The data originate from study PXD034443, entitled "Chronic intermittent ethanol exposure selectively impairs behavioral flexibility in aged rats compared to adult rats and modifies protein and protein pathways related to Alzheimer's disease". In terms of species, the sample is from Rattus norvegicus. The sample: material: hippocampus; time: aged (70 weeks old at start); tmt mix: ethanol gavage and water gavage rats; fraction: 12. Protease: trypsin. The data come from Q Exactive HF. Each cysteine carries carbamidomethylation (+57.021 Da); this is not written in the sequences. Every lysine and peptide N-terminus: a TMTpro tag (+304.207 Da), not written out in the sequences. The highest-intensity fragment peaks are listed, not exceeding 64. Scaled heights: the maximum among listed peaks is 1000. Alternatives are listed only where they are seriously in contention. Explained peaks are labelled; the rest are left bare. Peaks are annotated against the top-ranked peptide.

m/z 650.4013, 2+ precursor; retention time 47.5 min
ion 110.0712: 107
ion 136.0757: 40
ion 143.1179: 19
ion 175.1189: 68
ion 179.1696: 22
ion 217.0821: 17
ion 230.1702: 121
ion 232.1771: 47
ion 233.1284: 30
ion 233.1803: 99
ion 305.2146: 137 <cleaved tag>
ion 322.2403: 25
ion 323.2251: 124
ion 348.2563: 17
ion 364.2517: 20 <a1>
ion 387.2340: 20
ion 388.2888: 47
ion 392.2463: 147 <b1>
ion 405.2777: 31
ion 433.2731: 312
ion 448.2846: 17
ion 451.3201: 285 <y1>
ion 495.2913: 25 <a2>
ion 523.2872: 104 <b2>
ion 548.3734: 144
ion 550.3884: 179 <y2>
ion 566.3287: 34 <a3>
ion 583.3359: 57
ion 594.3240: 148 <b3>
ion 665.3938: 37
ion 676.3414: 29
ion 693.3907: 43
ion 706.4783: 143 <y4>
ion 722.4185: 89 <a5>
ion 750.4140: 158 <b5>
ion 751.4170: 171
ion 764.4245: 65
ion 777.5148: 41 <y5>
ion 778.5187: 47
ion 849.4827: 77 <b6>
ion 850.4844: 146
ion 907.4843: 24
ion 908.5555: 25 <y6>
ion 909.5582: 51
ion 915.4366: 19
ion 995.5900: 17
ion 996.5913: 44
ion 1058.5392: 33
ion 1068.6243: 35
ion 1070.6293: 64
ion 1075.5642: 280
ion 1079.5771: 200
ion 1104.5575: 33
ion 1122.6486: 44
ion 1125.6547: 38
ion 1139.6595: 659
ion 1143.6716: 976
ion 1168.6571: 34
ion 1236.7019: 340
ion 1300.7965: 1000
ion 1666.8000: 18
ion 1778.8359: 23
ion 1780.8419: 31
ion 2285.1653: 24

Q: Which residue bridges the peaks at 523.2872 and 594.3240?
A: Observed difference: 71.0368. Matching residue: alanine (A). Residue mass: 71.0371.

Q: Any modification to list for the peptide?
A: No, none.

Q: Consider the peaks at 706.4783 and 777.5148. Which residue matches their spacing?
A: The residue matching the gap of 71.0365 is alanine (A), residue mass 71.0371.

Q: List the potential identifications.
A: SMAGVVK (high)

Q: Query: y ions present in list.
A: y1, y2, y4, y5 and y6.

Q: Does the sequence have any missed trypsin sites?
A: No missed sites.